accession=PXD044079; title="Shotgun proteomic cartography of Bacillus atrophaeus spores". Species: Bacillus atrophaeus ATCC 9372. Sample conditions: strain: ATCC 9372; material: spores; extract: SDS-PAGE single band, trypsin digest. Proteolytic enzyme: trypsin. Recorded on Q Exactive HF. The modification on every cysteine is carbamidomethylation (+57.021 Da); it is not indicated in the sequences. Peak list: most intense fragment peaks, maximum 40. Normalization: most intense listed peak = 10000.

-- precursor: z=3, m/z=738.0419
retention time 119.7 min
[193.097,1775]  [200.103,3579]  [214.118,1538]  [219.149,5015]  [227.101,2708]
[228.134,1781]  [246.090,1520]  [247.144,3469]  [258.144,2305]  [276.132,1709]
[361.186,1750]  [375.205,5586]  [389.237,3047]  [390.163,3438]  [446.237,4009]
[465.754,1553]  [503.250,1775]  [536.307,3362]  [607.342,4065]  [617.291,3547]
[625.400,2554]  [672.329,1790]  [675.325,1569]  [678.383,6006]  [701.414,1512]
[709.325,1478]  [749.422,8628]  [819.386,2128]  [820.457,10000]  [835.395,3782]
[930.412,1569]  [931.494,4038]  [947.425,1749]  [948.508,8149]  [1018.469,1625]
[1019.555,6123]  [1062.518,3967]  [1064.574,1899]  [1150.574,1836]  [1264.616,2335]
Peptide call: VFQAPEYLNMAQAAAAFIEK
Probability correct: 0.99
Next best: none
Modified residues: none | Formula: C102H154N24O29S | Calculated mass: 2211.1034 Da | Precursor mass error: +0.2 ppm | Matched intensity: 86% | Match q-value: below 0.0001 | From protein: Spermatogenesis-associated protein 20-like TRX domain-containing protein (BATR1942_18470, A0ABM5M3A2) | Location: 434-453 | Protein's organism: Bacillus atrophaeus
Peak annotations: 389.237: y3 +IEK, 536.307: y4 +F, 607.342: y5 +A, 678.383: y6 +A, 749.422: y7 +A, 820.457: y8 +A, 948.508: y9 +Q, 1019.555: y10 +A, 1150.574: y11 +M, 247.144: b2 +VF, 375.205: b3 +Q, 446.237: b4 +A, 672.329: b6 +PE, 835.395: b7 +Y, 1062.518: b9 +LN, 1264.616: b11 +MA, 258.144: y2-H2O, 931.494: y9-NH3, 465.754: y9-H2O^2, 219.149: a2, 200.103: int(QA), 214.118: int(AAA), 227.101: int(PE), 228.134: int(LN), 246.090: int(NM), 276.132: int(FQ), 361.186: int(AAAF), 390.163: int(PEY), 503.250: int(PEYL), 617.291: int(PEYLN)